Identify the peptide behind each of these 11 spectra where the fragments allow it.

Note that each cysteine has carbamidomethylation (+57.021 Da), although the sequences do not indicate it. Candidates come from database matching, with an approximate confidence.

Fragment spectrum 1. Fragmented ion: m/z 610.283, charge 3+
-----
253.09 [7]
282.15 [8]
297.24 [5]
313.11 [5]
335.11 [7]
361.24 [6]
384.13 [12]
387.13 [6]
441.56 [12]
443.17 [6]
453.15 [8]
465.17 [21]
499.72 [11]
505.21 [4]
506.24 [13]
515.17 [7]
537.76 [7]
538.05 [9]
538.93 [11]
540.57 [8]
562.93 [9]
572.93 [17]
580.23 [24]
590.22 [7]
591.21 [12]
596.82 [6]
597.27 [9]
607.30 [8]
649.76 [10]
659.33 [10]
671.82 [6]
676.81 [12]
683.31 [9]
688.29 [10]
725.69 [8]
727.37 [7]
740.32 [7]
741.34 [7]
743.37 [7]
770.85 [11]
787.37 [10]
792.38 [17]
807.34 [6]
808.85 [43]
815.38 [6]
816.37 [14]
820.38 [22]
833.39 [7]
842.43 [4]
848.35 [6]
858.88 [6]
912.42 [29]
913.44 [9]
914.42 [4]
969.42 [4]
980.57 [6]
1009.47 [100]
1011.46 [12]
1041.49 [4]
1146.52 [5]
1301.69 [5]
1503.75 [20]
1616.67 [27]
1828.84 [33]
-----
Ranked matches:
  LVHDMSHPPSGEYFGR, probability 0.90
Peak assignments: 282.15 [int PPS], 683.31 [b6], 740.32 [y13(2+)], 792.38 [a7], 808.85 [y14(2+)], 815.38 [y7], 820.38 [b7], 912.42 [y8], 1009.47 [y9], 1146.52 [y10], 1616.67 [y14], 1828.84 [prec]

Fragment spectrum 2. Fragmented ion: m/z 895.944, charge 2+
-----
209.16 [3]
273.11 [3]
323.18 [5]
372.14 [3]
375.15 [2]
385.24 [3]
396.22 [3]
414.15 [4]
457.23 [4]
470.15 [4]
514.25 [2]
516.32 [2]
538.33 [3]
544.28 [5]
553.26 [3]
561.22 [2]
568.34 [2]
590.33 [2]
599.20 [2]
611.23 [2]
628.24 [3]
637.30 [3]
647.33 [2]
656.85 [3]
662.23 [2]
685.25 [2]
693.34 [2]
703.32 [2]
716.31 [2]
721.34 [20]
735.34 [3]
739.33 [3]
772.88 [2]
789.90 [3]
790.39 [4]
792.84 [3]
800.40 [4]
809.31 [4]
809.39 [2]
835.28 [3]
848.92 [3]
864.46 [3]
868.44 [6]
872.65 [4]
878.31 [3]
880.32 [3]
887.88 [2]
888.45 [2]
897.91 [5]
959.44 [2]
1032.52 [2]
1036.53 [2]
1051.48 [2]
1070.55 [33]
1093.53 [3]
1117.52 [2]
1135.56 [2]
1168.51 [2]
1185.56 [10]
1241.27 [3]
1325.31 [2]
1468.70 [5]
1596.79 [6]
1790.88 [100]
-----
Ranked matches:
  GHKPWDPIGAEAELDR, probability 0.90
Peak assignments: 323.18 [b3], 514.25 [y4-H2O], 693.34 [a6], 703.32 [b6-H2O], 721.34 [b6], 789.90 [y14-H2O(2+)], 790.39 [y14-NH3(2+)], 1070.55 [y10], 1185.56 [y11], 1468.70 [y13], 1596.79 [y14]

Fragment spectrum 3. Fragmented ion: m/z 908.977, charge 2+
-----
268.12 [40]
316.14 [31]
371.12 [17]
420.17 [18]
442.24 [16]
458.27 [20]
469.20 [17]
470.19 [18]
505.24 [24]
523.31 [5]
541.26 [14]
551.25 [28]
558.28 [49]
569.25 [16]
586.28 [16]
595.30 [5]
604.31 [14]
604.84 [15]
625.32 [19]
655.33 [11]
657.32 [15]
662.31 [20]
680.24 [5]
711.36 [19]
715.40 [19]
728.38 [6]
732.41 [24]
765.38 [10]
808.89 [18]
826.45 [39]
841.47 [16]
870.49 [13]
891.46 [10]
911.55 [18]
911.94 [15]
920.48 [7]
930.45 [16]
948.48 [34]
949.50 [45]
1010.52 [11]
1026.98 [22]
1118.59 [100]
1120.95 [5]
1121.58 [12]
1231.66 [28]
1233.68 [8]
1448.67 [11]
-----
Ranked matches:
  GSEVNVIGIGTSVVTCPK, probability 0.90
Peak assignments: 469.20 [b5-H2O], 470.19 [b5-NH3], 505.24 [y4], 569.25 [b6-NH3], 586.28 [b6], 604.31 [y5], 891.46 [y8], 948.48 [y9], 1010.52 [b11-NH3], 1118.59 [y11], 1231.66 [y12]

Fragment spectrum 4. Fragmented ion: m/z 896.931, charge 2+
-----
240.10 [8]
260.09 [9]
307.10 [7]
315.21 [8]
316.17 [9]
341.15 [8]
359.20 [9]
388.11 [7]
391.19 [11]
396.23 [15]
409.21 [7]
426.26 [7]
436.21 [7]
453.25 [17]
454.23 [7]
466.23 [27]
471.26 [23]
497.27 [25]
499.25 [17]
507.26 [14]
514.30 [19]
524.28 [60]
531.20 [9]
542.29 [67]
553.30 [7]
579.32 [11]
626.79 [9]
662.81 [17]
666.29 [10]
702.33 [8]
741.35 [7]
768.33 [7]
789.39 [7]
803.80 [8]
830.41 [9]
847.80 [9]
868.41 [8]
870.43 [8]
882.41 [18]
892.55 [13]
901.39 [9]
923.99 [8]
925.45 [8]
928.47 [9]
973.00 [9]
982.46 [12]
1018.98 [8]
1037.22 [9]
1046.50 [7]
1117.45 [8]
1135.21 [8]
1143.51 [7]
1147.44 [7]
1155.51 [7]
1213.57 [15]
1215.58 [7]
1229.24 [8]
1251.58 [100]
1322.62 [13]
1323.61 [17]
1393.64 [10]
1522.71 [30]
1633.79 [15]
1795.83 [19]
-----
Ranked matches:
  GTIQAAPDGGWEGSATFK, probability 0.90
Peak assignments: 453.25 [b5-H2O], 454.23 [b5-NH3], 471.26 [b5], 514.30 [a6], 524.28 [b6-H2O], 542.29 [b6], 553.30 [y5], 868.41 [b10], 925.45 [y8], 982.46 [y9], 1251.58 [y12], 1322.62 [y13], 1393.64 [y14]

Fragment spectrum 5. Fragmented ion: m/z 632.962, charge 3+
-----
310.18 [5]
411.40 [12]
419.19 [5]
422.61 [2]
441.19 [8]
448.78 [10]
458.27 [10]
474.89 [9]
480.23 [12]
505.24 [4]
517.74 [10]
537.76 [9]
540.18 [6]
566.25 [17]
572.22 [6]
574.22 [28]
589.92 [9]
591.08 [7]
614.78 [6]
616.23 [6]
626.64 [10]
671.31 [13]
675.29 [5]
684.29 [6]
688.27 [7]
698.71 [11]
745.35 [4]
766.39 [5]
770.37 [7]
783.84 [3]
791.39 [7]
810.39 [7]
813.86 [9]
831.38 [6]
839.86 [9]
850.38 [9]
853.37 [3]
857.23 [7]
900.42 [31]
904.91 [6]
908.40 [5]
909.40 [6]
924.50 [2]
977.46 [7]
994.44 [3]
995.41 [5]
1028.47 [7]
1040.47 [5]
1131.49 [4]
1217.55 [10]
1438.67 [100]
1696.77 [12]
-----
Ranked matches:
  VTEEPPIHSQEQTMDR, probability 0.90
Peak assignments: 441.19 [b4-H2O], 566.25 [y9(2+)], 671.31 [y11(2+)], 766.39 [b7], 839.86 [y14-H2O(2+)], 853.37 [b15-NH3(2+)], 994.44 [y8], 1131.49 [y9], 1438.67 [y12], 1696.77 [y14]

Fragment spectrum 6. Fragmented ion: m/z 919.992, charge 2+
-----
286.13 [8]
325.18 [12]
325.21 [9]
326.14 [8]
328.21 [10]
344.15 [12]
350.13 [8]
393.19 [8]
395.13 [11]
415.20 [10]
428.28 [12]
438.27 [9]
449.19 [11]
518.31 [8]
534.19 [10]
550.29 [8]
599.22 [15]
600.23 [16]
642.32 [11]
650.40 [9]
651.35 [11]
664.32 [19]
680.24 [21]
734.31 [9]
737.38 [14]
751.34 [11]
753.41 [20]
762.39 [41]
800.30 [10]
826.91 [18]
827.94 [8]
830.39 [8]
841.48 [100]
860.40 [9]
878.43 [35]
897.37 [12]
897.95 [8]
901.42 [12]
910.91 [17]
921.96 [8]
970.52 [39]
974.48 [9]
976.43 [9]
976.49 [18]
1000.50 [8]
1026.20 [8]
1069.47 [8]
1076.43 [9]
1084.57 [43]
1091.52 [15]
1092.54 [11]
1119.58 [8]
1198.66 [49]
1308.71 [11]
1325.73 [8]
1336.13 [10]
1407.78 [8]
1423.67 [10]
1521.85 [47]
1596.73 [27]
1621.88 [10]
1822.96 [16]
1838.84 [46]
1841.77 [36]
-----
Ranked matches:
  VSMPVQLNEPLNTLQR, probability 0.90
Peak assignments: 415.20 [b4], 438.27 [int PVQL], 642.32 [b6], 841.48 [y7], 970.52 [y8], 1084.57 [y9], 1308.71 [y11-NH3], 1325.73 [y11], 1407.78 [y12-NH3], 1521.85 [y13]

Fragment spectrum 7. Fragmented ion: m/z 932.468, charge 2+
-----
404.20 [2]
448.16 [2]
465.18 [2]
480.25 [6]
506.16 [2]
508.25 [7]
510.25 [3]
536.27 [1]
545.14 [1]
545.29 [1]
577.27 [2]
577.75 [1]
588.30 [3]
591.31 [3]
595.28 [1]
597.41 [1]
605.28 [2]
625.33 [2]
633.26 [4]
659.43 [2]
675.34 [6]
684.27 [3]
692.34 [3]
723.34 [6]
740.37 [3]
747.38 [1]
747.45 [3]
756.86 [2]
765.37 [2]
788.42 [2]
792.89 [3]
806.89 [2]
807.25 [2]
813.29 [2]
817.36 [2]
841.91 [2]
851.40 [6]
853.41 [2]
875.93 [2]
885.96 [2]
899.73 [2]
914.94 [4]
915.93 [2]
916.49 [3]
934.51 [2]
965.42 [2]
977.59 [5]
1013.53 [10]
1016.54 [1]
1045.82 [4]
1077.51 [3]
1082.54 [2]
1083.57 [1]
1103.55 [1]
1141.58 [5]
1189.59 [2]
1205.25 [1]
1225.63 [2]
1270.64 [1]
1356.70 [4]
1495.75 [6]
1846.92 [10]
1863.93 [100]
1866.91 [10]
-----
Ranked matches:
  LEQHSQQPQLSPATSGR, probability 0.99
Peak assignments: 508.25 [b4], 577.27 [b5-H2O], 588.30 [y6], 595.28 [b5], 675.34 [y7], 723.34 [b6], 747.38 [y14(2+)], 788.42 [y8], 851.40 [b7], 875.93 [y16(2+)], 916.49 [y9], 1013.53 [y10], 1141.58 [y11], 1189.59 [b10], 1356.70 [y13], 1863.93 [prec]

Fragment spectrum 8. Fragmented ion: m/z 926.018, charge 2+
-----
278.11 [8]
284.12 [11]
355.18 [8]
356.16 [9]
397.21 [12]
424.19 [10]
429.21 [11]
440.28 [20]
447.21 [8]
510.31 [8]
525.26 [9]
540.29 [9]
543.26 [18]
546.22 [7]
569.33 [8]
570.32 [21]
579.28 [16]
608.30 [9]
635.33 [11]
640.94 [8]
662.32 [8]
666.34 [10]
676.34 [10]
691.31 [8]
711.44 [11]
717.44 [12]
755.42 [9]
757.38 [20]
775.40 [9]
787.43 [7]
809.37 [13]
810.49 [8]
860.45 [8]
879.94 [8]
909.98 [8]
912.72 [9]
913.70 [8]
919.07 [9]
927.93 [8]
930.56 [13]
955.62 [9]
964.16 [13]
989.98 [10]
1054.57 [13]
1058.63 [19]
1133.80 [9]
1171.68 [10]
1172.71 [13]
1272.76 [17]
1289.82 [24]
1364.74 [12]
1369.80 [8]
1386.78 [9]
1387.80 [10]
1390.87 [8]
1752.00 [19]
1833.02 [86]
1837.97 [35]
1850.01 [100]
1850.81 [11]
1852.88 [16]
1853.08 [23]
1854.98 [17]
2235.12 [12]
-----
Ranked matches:
  TYTVNTLQTLTNQLLK, probability 0.90
Peak assignments: 579.28 [b5], 662.32 [b6-H2O], 775.40 [b7-H2O], 930.56 [y8], 1058.63 [y9], 1272.76 [y11], 1386.78 [y12]

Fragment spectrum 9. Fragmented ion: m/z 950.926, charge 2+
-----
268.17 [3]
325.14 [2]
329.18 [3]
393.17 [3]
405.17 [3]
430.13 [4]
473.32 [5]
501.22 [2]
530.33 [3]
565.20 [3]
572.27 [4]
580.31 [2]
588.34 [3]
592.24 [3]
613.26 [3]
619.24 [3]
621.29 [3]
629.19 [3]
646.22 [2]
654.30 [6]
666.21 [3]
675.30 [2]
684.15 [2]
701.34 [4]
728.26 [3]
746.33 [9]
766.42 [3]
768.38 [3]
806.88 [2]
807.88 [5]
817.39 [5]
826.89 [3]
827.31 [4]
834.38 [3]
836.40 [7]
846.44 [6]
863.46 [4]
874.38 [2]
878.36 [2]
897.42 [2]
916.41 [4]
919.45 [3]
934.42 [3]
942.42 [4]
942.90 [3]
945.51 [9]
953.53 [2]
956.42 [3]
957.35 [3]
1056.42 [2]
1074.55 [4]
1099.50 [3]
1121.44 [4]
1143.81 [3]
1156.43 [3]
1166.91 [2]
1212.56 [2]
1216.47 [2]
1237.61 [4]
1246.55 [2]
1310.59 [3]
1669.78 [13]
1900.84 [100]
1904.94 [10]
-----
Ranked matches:
  ACGPDYYEVEEDGIRK, probability 0.99
Peak assignments: 473.32 [y4], 588.34 [y5], 646.22 [b6-H2O], 806.88 [y13(2+)], 826.89 [y14-NH3(2+)], 827.31 [b7], 846.44 [y7], 942.42 [prec-NH3(2+)], 945.51 [y8], 1074.55 [y9], 1237.61 [y10], 1669.78 [y14], 1900.84 [prec]

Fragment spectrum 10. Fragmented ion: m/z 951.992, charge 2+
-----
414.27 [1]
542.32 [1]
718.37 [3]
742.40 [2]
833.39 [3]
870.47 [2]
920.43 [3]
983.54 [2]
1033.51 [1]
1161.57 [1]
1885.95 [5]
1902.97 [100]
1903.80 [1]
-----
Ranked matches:
  ERMTMTLGLMRGTIHR, probability 0.60
Peak assignments: 870.47 [y7], 920.43 [b8], 983.54 [y8], 1033.51 [b9], 1902.97 [prec]

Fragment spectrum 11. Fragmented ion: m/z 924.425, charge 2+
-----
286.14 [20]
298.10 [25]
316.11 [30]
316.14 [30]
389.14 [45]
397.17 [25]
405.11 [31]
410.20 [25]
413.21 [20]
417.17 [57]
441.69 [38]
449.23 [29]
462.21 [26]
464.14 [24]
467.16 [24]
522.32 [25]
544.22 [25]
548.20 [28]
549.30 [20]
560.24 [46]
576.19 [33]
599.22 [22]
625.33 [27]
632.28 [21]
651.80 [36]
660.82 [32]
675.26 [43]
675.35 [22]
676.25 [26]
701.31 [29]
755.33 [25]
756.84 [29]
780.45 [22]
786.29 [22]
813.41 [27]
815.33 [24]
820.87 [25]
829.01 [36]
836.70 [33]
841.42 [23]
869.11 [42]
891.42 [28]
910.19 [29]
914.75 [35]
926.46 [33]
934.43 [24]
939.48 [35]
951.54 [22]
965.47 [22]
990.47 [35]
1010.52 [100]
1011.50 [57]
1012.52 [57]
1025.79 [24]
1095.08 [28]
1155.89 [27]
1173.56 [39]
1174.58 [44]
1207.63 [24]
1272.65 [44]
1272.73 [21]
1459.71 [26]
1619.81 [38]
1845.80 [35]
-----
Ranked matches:
  MEEGEVYAIETFGSTGK, probability 0.90
Peak assignments: 449.23 [y5], 548.20 [a5], 576.19 [b5], 675.26 [b6], 939.48 [y9], 1010.52 [y10], 1173.56 [y11], 1272.65 [y12]

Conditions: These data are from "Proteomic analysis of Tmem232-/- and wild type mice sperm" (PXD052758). The sample was obtained from Mus musculus. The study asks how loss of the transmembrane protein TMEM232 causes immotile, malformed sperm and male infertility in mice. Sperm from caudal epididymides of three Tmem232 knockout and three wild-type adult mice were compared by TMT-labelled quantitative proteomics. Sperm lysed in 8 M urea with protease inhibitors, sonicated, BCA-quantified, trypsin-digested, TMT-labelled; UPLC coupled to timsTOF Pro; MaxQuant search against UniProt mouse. The proteins were cleaved with trypsin. The instrument in this experiment was timsTOF Pro. The peak lists were processed by MaxQuant, which moves fragments of known charge to their 1+ m/z.